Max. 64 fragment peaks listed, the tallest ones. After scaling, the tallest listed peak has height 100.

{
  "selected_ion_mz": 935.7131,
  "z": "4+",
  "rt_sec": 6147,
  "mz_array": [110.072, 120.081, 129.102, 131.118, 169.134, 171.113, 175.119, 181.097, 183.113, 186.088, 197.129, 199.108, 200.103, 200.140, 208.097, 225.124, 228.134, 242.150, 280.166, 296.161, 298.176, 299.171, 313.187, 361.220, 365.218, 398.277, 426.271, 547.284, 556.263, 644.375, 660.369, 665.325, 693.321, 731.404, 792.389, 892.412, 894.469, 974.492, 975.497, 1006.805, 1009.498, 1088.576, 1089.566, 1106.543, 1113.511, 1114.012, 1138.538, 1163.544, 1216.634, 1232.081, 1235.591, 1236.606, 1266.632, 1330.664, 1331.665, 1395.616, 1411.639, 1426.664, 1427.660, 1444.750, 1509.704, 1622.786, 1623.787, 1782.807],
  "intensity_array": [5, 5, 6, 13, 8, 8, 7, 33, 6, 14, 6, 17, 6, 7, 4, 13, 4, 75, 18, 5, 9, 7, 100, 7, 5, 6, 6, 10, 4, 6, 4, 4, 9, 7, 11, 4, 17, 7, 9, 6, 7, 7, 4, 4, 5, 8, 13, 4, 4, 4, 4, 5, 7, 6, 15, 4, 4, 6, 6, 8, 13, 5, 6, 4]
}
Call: IQALPTVPVTEEHVGSGLEC[+57.0215]PVC[+57.0215]KEDYALGESVR [90%]
PTMs: carbamidomethylation on C20 and carbamidomethylation on C23
Monoisotopic mass: 3738.8233 Da
Precursor error: -0.0 ppm
Bond coverage: 16 of 33
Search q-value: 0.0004
From protein: E3 ubiquitin-protein ligase RNF126 (Rnf126, Q91YL2)
Taxon: Mus musculus
Order not shown by the fragments: I1-Q2, P5-V14, G15-E19, P21-V22, G30-E31, S32-V33
Assigned peaks: 313.187 [b3]; 242.150 [b2]; 181.097 [int(PT-H2O)]; 280.166 [int(PTV-H2O)]; 894.469 [y8]; 199.108 [int(PT)]; 225.124 [b2-NH3]; 1138.538 [y10]; 547.284 [y5]; 298.176 [int(PTV)]; 693.321 [int(PVTEEH)]; 171.113 [int(GL)]; 1114.012 [y20++ isotope]; 169.134 [int(VP-CO)]; 175.119 [y1]; 1266.632 [y11]; 731.404 [y7]; 361.220 [y3]; 1009.498 [y9]; 200.103 [int(QA)]; 1623.787 [y14 isotope]; 1427.660 [y12 isotope]; 1426.664 [y12]; 398.277 [a4]; 426.271 [b4]; 197.129 [int(VP)]; 1622.786 [y14]; 1113.511 [y20++]; 110.072 [immonium H]; 296.161 [b3-NH3]; 556.263 [int(PVTEE)]; 660.369 [y6]; 1782.807 [y15]
Looks chimeric with: ANLQIDQINTDLNLER (2+), giving 186.088 [b2]; 299.171 [b3]; 644.375 [y5]; 974.492 [y8]; 1330.664 [y11]

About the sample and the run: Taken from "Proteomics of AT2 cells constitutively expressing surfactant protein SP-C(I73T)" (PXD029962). Derived from Mus musculus. Experimental condition: strain: C57BL/6J; material: isolated lung alveolar type 2 cells; genotype: wild type (WT/CreERT). Peptides were produced with trypsin as the protease. For these measurements the instrument was Q Exactive HF and fragmentation was done by HCD.